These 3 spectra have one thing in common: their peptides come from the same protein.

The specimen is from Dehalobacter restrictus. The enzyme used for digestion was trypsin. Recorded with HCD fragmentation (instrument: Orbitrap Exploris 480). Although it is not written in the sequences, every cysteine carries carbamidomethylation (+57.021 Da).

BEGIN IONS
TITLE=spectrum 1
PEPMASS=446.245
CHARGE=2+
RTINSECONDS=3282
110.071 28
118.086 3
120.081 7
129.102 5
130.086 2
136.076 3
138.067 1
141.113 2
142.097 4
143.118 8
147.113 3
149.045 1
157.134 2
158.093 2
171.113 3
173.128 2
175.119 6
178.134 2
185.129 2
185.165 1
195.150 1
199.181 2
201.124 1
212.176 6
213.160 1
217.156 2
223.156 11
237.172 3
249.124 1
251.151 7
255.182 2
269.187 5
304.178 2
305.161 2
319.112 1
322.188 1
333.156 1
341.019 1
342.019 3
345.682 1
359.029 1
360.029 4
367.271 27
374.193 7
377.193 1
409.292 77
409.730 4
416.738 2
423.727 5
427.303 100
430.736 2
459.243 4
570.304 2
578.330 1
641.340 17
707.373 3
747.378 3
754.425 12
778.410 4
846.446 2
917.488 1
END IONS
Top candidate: HLAFTFR
Est. probability: 99%
Peaks accounted for: 110.071: Imm-H; 641.340: y5; 754.425: y6; 223.156: a2; 120.081: Imm-F; 251.151: b2; 175.119: y1; 570.304: b5; 304.178: b3-H2O; 158.093: y1-NH3; 305.161: y2-NH3; 322.188: b3

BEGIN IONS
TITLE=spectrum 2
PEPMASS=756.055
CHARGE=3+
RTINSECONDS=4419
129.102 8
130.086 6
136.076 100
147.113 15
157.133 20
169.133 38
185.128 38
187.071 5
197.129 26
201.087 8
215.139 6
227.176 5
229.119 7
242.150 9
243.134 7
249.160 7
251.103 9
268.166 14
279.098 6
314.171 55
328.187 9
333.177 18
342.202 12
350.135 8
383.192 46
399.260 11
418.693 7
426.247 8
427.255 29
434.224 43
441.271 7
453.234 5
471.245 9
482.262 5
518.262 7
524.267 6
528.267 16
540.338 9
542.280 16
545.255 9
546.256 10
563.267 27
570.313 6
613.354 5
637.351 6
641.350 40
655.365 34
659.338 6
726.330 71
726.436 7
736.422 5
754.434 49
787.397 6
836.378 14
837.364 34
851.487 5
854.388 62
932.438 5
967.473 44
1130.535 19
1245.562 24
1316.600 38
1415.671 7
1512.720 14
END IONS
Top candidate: IAEILDVPVADYLQYETGEK
Est. probability: 99%
Peaks accounted for: 136.076: Imm-Y; 726.330: y6; 854.388: y7; 314.171: b3; 754.434: b7; 383.192: int PVAD; 967.473: y8; 434.224: y4; 1316.600: y11; 185.128: b2; 169.133: int VP-CO; 837.364: y7-NH3; 655.365: b6; 427.255: b4; 563.267: y5; 197.129: int VP; 1245.562: y10; 157.133: a2; 1130.535: y9; 333.177: y3; 147.113: y1; 268.166: int PVA; 836.378: y7-H2O; 1512.720: y13; 342.202: int ILD; 399.260: a4; 546.256: int PVADY; 471.245: int EILD; 251.103: int DY-CO; 242.150: int LQ; 540.338: b5; 545.255: y5-H2O; 328.187: int LDV; 201.087: int AE; 350.135: int ADY; 129.102: y1-H2O; 418.693: y7-H2O++; 726.436: a7; 441.271: int ILDV; 243.134: int EI; 229.119: int LD; 1415.671: y12; 215.139: int EI-CO; 637.351: b6-H2O; 659.338: int PVADYL; 130.086: y1-NH3; 279.098: int DY; 227.176: int IL; 187.071: int AD; 736.422: b7-H2O; 851.487: b8

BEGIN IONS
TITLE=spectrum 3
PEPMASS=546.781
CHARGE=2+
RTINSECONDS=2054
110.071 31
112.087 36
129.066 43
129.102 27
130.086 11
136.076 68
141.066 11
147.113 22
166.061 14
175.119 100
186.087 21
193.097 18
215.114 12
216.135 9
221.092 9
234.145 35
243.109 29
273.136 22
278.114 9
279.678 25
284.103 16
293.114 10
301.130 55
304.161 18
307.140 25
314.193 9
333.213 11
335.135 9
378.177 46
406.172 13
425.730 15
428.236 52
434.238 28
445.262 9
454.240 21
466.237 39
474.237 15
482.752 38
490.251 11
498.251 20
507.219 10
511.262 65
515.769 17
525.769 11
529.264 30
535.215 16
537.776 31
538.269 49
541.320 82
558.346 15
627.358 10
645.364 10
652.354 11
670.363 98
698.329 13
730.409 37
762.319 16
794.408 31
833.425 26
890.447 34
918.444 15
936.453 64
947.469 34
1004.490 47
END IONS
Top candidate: AGGGYEINRR
Est. probability: 99%
Peaks accounted for: 175.119: y1; 670.363: y5-NH3; 541.320: y4-NH3; 136.076: Imm-Y; 511.262: y9++; 428.236: y3-NH3; 538.269: p-NH3++; 1004.490: y9-NH3; 378.177: a5; 129.066: b2; 482.752: y8++; 112.087: Imm-R-NH3; 947.469: y8-NH3; 890.447: y7-NH3; 537.776: p-H2O++; 243.109: b4; 833.425: y6-NH3; 454.240: y7++; 186.087: b3; 193.097: int GY-CO; 535.215: b6; 558.346: y4; 474.237: y8-NH3++; 918.444: b9; 425.730: y6++; 406.172: b5; 215.114: a4; 293.114: int YE; 507.219: a6; 314.193: y2-NH3; 335.135: int GGGY; 278.114: int GGY; 221.092: int GY; 445.262: y3

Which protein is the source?
Cupin domain-containing protein (GQ588_09190, A0A857DK86).

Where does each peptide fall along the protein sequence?
IAEILDVPVADYLQYETGEK (26-45), AGGGYEINRR (82-91), HLAFTFR (98-104).

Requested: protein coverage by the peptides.
37 of 183 residues (20%).